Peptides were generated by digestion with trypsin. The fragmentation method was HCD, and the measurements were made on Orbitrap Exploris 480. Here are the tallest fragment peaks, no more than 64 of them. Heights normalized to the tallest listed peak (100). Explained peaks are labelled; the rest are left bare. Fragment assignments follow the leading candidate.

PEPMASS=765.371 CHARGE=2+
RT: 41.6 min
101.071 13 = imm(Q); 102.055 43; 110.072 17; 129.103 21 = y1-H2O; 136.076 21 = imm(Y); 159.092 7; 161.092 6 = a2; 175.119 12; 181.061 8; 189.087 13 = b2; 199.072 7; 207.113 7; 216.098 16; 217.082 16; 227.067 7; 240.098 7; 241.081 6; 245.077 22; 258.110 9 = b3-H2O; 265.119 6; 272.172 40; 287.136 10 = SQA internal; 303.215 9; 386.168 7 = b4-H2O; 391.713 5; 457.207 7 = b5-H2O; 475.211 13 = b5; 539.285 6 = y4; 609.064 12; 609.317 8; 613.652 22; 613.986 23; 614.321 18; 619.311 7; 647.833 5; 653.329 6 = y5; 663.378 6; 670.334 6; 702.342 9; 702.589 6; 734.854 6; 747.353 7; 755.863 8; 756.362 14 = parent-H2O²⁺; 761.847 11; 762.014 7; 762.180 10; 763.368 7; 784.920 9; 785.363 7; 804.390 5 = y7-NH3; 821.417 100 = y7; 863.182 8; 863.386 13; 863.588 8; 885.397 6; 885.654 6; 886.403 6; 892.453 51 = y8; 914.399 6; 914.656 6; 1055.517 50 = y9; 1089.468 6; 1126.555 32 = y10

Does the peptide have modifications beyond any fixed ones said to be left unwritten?
None to report.

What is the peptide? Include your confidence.
STSQAYAPANYQTK
ID confidence: very high

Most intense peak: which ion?
The identity of the m/z 821.417 peak is y7: the last 7 residues (PANYQTK), charge 1+.

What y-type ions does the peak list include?
y4, y5, y7, y8, y9 and y10.

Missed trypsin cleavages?
No missed sites.

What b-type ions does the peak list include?
b2 and b5.